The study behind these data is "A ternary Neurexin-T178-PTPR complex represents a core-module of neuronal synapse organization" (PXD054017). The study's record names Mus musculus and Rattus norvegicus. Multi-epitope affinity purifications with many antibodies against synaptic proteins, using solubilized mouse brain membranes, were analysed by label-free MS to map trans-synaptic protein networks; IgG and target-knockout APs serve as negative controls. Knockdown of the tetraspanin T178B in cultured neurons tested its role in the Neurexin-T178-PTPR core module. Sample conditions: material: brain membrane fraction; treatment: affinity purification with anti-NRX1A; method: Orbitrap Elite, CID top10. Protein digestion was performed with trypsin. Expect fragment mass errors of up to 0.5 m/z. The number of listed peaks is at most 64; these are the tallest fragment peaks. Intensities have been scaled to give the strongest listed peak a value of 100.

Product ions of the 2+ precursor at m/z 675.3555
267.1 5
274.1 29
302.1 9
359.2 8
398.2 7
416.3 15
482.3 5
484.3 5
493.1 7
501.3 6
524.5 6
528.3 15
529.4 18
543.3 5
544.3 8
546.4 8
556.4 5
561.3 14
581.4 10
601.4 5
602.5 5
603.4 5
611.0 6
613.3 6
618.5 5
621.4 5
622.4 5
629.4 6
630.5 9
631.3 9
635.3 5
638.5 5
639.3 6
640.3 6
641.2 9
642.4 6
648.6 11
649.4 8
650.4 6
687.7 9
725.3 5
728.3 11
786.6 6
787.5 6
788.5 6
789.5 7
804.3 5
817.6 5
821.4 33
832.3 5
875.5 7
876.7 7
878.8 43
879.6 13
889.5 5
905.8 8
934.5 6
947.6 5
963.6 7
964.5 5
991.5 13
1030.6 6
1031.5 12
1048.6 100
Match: [+57.0215]-MIGGLFIYNHK (0.80); alternatively M[+57.0215]IGGLFIYNHK (0.05)
The fragments leave the site open.
Peak assignments (top candidate):
mz,ion
274.1,a2
302.1,b2
359.2,b3
416.3,b4
501.3,a5
529.4,b5
543.3,y4-H2O
544.3,y4-NH3
561.3,y4
581.4,y10++
789.5,b7
821.4,y6
991.5,y8
1030.6,y9-H2O
1031.5,y9-NH3
1048.6,y9